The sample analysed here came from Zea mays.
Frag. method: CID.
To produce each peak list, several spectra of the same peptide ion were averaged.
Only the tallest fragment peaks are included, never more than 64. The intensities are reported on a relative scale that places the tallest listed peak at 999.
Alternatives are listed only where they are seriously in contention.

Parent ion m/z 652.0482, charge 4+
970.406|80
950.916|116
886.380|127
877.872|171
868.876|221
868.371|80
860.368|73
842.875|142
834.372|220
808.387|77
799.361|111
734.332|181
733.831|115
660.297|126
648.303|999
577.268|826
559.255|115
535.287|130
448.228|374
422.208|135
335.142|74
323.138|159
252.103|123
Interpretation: NHAVLDGTSTWHFMSSWAELC[Carbamidomethyl]R
Confidence: 99%
Modifications: carbamidomethylation on C21; Chemical formula: C114H165N33O34S2; Theoretical neutral mass: 2604.1638 Da; Intensity explained: 90%; Bonds covered: 14 of 21; Order not fixed by the main ion series: N1-H2, D6-T8, S9-H12, C21-R22
Peak identities: 648.303 y5 | 577.268 y4 | 448.228 y3 | 834.372 y6 | 734.332 b13(2+)+i | 877.872 b16-NH3(2+) | 323.138 b3 | 842.875 b15(2+) | 422.208 b4 | 535.287 b5 | 886.380 b16(2+) | 660.297 b12(2+) | 252.103 b2 | 559.255 y4-H2O | 733.831 b13(2+) | 799.361 b14(2+) | 970.406 b17-H2O(2+) | 808.387 b8 | 335.142 y2